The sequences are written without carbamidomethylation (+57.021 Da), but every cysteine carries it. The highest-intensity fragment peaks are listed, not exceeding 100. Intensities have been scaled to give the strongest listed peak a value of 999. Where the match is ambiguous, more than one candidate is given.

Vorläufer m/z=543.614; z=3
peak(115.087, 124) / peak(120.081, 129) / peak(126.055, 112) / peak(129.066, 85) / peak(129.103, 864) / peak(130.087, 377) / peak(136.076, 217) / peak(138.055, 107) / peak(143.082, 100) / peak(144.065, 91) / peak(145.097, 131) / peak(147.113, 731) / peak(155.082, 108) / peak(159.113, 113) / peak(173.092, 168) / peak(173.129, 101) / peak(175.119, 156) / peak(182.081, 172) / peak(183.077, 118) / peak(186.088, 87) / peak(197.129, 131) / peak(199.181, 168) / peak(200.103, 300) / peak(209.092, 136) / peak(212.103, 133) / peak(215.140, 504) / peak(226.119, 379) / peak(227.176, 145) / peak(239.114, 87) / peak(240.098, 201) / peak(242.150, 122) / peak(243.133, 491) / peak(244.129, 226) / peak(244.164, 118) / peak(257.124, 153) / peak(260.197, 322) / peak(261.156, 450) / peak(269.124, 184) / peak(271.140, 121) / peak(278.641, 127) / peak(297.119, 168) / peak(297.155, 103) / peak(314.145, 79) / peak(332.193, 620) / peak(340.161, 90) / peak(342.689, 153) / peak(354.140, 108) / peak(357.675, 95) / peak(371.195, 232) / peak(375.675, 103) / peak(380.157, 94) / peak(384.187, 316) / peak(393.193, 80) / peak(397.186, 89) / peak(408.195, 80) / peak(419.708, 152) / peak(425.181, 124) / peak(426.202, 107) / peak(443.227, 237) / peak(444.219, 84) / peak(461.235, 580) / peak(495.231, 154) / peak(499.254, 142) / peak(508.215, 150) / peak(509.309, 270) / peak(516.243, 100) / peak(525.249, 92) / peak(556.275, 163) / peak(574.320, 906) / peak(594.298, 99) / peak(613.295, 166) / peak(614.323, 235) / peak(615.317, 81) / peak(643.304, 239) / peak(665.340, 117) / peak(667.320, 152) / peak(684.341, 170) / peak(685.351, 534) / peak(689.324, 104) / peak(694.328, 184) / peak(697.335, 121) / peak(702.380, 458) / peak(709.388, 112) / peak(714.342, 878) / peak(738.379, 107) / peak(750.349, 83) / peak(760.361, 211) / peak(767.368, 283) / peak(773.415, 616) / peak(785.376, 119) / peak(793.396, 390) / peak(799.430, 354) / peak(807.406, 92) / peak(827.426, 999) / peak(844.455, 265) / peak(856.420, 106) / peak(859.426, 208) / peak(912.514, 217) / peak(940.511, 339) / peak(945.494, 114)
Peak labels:
  147.113 y1
  261.156 y2
  332.193 y3
  461.235 y4
  574.320 y5
  702.380 y6
  773.415 y7
  844.455 y8
  945.494 y9
  243.133 b2
  371.195 b3
  499.254 b4
  556.275 b5
  613.295 b6
  684.341 b7
  785.376 b8
  856.420 b9
  129.103 y1-H2O
  130.087 y1-NH3
  244.129 y2-NH3
  443.227 y4-H2O
  685.351 y6-NH3
  342.689 y6-H2O^2
  827.426 y8-NH3
  767.368 b8-H2O
  215.140 a2
  115.087 int(AA-CO)
  129.066 int(GA)
  143.082 int(AA)
  145.097 int(AT-CO)
  155.082 int(AT-H2O)
  173.092 int(AT)
  186.088 int(QG)
  200.103 int(AQ)
  242.150 int(QL)
  257.124 int(QQ)
  271.140 int(AAQ)
  314.145 int(QQG)
Best candidate: LEQQGGATAAQLEANK
How sure: 0.99
Modified residues: none
Monoisotopic mass: 1627.8166 Da
Matched intensity: 54%
Bonds covered: 14 of 15
Neutral mass: 1627.820 Da
Order taken from the database: L1-E2

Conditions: Proteins were subjected to digestion with trypsin. Peptide fragmentation: HCD.